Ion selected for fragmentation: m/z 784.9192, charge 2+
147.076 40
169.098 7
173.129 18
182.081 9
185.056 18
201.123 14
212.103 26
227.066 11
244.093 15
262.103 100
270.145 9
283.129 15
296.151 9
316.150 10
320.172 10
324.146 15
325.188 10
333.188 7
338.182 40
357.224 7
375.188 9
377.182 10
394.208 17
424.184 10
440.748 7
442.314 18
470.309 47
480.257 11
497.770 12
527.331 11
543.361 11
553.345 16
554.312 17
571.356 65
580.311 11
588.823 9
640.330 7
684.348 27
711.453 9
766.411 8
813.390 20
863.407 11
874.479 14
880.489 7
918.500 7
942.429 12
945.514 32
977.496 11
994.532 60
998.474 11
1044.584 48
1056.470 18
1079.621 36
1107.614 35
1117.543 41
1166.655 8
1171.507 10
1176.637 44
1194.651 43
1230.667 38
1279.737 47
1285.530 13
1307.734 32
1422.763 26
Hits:
1. RTVITPDPNLSIDQ, probability 99%
Modifications: none; Error: +2.1 ppm; Share of listed intensity explained: 62%; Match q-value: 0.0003; Protein: DNA-directed RNA polymerase II subunit RPB1 (Polr2a, P08775); Taxon: Mus musculus; Neutral mass: 1567.824 Da; Order not shown by the fragments: R1-V3, P6-P8
Assignments:
m/z 147.076: y1
m/z 173.129: TV-28 internal
m/z 201.123: TV internal
m/z 212.103: PN internal
m/z 244.093: y2-18
m/z 262.103: y2
m/z 316.150: SID internal
m/z 325.188: PNL internal
m/z 357.224: b3
m/z 375.188: y3
m/z 424.184: PDPN internal
m/z 440.748: b8^2
m/z 442.314: a4
m/z 470.309: b4
m/z 497.770: b9^2
m/z 543.361: a5
m/z 553.345: b5-18
m/z 554.312: b10^2
m/z 571.356: b5
m/z 588.823: b11-18^2
m/z 640.330: PNLSID internal
m/z 766.411: b7-17
m/z 880.489: b8
m/z 977.496: b9-17
m/z 994.532: b9
m/z 998.474: y9
m/z 1079.621: a10
m/z 1107.614: b10
m/z 1166.655: a11
m/z 1176.637: b11-18
m/z 1194.651: b11
m/z 1279.737: a12
m/z 1307.734: b12
m/z 1422.763: b13

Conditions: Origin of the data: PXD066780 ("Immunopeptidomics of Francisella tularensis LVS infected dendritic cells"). The peptides went into the measurement without being digested by a protease. Instrument | Q Exactive.